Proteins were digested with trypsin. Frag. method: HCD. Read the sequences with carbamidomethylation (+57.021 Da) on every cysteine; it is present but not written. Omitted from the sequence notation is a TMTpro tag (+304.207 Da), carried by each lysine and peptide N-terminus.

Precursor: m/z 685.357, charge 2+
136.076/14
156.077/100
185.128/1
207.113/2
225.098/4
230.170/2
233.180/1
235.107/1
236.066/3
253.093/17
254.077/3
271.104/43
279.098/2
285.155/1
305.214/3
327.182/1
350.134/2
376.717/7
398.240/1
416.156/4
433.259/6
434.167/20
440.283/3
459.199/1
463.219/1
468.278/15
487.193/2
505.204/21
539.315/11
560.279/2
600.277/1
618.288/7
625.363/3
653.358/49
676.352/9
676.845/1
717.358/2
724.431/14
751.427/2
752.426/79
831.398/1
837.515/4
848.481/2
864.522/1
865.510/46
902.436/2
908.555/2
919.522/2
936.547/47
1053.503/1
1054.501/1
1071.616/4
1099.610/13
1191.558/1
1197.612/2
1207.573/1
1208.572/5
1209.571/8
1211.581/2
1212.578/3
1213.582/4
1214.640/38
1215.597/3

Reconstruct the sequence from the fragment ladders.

The precursor appears at m/z 685.357 with charge 2+; its neutral mass is 1368.699 Da.

Here is the y series, read from the C-terminus and starting from water plus a proton (19.018):
y1 156.077: +137.059 = H
y2 271.104: +115.027 = D
y3 434.167: +163.063 = Y
y4 505.204: +71.037 = A
y5 618.288: +113.084 = L/I
y6 717.358: +99.070 = V
y7 831.398: +114.040 = N
y8 902.436: +71.038 = A
The gap from the last y ion to the whole peptide (MH+) is 467.27, which corresponds to Y with the terminal +304.21

The b ions, taken from the N-terminus, build up from a proton (1.007):
b1 468.278: +467.271 = Y with the terminal +304.21
b2 539.315: +71.037 = A
b3 653.358: +114.043 = N
b4 752.426: +99.068 = V
b5 865.510: +113.084 = L/I
b6 936.547: +71.037 = A
b7 1099.610: +163.063 = Y
b8 1214.640: +115.030 = D
Interval from the last b ion to the full peptide (MH+ less H2O): 137.06 = H

Sequence matched: YANVIAYDH (theoretical mass 1368.700 Da). These steps cannot tell L from I.

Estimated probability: 99%
Peak labels: 156.077 (y1); 752.426 (b4); 653.358 (b3); 936.547 (b6); 865.510 (b5); 271.104 (y2); 1214.640 (b8); 505.204 (y4); 434.167 (y3); 253.093 (y2-18); 468.278 (b1); 136.076 (Y immonium); 724.431 (a4); 1099.610 (b7); 539.315 (b2); 676.352 (p-18^2); 618.288 (y5); 416.156 (y3-18); 837.515 (a5); 1071.616 (a7); 440.283 (a1); 625.363 (a3); 305.214 (cleaved tag); 902.436 (y8); 487.193 (y4-18); 207.113 (internal AY-28); 350.134 (internal AYD); 919.522 (b6-17); 1197.612 (b8-17); 717.358 (y6); 908.555 (a6); 279.098 (internal YD); 848.481 (b5-17); 676.845 (p-17^2); 831.398 (y7); 463.219 (internal IAYD); 285.155 (internal ANV); 185.128 (internal IA); 235.107 (internal AY); 600.277 (y5-18); 398.240 (internal ANVI)